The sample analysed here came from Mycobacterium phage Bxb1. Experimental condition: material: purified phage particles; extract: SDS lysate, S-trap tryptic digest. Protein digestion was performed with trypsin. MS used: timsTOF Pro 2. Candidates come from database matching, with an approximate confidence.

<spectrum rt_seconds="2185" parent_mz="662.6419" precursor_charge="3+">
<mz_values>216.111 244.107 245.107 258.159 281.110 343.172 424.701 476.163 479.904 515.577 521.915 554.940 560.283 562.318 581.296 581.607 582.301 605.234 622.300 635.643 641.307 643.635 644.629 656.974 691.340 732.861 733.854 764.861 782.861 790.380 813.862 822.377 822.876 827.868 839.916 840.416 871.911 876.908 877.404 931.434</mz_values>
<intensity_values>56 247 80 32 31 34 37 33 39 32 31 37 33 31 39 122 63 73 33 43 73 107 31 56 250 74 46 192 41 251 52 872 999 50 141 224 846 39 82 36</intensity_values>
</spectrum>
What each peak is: [(424.701, "y6²⁺"), (581.296, "y9²⁺ +TIV"), (691.340, "y11²⁺ +GY"), (764.861, "y12²⁺ +M(ox)"), (822.377, "y13²⁺ +D"), (871.911, "y14²⁺ +V"), (581.607, "y14³⁺"), (643.635, "y15³⁺ +W"), (244.107, "b2 +GW"), (343.172, "b3 +V"), (605.234, "b5 +DM(ox)"), (732.861, "y12-CH4SO²⁺"), (813.862, "y13-NH3²⁺"), (216.111, "a2"), (641.307, "prec-CH4SO³⁺"), (656.974, "prec-NH3³⁺"), (822.876, "y13²⁺+i")]
Top candidate: GWVDM(ox)GYTIVEREQMR, 0.90
Modifications: oxidation on M5 | Molecular formula: C85H132N24O27S2 | Monoisotopic mass: 1984.9135 Da | Share of listed intensity explained: 74% | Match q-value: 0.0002 | Source protein: Portal protein (11, Q9B0B0) | Taxon: Mycobacterium phage | Measured neutral mass: 1984.904 Da | Residues whose order the peaks leave open: G6-Y7, T8-V10, E11-R16